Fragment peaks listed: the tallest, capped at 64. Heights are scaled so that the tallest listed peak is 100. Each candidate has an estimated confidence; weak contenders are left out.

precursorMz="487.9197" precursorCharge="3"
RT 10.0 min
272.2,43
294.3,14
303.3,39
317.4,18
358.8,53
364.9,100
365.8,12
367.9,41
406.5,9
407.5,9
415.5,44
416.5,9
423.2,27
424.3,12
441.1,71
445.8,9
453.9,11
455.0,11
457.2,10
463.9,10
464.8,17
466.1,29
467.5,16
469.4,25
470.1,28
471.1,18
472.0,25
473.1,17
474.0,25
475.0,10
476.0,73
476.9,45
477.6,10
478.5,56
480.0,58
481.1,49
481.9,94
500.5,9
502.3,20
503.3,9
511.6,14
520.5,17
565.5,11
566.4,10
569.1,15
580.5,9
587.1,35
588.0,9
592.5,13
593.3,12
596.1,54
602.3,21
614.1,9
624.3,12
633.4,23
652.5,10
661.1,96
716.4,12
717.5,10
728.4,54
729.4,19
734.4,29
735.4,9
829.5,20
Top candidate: ERHPLTPETEPR 99%
Chemical formula: C62H100N20O21 | Monoisotopic mass: 1460.7372 Da | Error: +0.1 ppm | Cleavages seen: 5 of 11 | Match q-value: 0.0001 | Taxon: Rattus norvegicus | Observed mass: 1460.737 Da | Order not shown by the fragments: E1-H3, P4-L5, P7-E8, T9-E10, P11-R12
Peak annotations:
272.2 → y(2)
502.3 → y(4)
728.4 → y(6)
364.9 → y(6)^2
415.5 → y(7)^2
520.5 → y(9)^2
423.2 → b(3)
633.4 → b(5)
317.4 → b(5)^2
734.4 → b(6)
367.9 → b(6)^2
596.1 → b(10)^2
716.4 → b(6)-18
472.0 → y(8)^2 or b(8)-18^2
481.9 → precursor-18^3
729.4 → y(6) iso1
735.4 → b(6) iso1

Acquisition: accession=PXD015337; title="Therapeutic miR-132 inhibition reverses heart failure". Sample source (organism): Rattus norvegicus. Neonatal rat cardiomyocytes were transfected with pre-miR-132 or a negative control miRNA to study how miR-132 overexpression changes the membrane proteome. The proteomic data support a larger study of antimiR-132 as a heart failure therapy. Digestion protease: trypsin. Instrument used: Orbitrap Fusion Lumos. Fragment tolerance: 0.5 m/z.